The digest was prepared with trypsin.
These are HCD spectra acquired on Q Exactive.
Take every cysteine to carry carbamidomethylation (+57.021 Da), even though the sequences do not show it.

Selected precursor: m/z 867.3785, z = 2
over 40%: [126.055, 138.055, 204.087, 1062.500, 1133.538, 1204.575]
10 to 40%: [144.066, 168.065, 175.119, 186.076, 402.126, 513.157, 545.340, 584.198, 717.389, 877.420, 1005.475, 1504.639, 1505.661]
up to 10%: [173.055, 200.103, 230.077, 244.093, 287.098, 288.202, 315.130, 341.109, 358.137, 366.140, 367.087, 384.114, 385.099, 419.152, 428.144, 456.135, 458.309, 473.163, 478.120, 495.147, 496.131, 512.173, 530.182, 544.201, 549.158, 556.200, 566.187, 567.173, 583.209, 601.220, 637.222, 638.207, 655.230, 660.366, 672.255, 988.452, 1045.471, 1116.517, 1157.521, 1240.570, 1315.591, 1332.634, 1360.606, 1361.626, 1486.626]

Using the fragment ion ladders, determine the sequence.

With a charge of 2+, the precursor at m/z 867.3785 amounts to 1732.742 Da as a neutral molecule.

Here is the y series, read from the C-terminus and starting from water plus a proton (19.018):
y1 175.119: +156.101 = R
y2 288.202: +113.083 = L/I
y4 458.309: +170.107 = possibly A + V, or G + L/I
y5 545.340: +87.031 = S
y6 660.366: +115.026 = D
y7 717.389: +57.023 = G
y8 877.420: +160.031 = C(+57.02)
y9 1005.475: +128.055 = Q
y10 1062.500: +57.025 = G
y11 1133.538: +71.038 = A
y12 1204.575: +71.037 = A
y13 1332.634: +128.059 = Q
From the last y ion to the whole peptide (MH+): 401.12 = a gap, not read here

b series, reading in from the N-terminus, initial value a proton (1.007):
b2 173.055: +172.048 = possibly D + G
b3 287.098: +114.043 = N
b4 402.126: +115.028 = D
b5 530.182: +128.056 = Q
b6 601.220: +71.038 = A
b7 672.255: +71.035 = A

These singly charged ions give only part of the sequence: [gap 172.048]NDQAAGQCGDS[gap 170.107]LR. Any L could be I.

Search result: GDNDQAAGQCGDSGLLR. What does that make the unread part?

172.048: GD, 172.048 by calculation
170.107: GL, 170.106 by calculation
The whole peptide comes to 1732.743 Da, against 1732.742 measured.

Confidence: very high
Ion assignments: y(10)+ at 1062.500, y(11)+ at 1133.538, y(12)+ at 1204.575, y(5)+ at 545.340, y(8)+ at 877.420, y(7)+ at 717.389, b(4)+ at 402.126, y(1)+ at 175.119, b(6)-NH3+ at 584.198, y(9)+ at 1005.475, b(5)-NH3+ at 513.157, internal DN at 230.077, b(6)+ at 601.220, y(4)+ at 458.309, b(6)-H2O+ at 583.209, internal NDQ at 358.137, y(10)-NH3+ at 1045.471, internal DQ at 244.093, b(7)-NH3+ at 655.230, y(2)+ at 288.202, y(13)+ at 1332.634, b(4)-H2O+ at 384.114, b(2)+ at 173.055, internal DQA at 315.130, internal DNDQ at 473.163, b(3)+ at 287.098, y(6)+ at 660.366, y(11)-NH3+ at 1116.517, y(9)-NH3+ at 988.452, b(4)-NH3+ at 385.099, b(5)+ at 530.182, b(5)-H2O+ at 512.173, b(7)+ at 672.255, internal QA at 200.103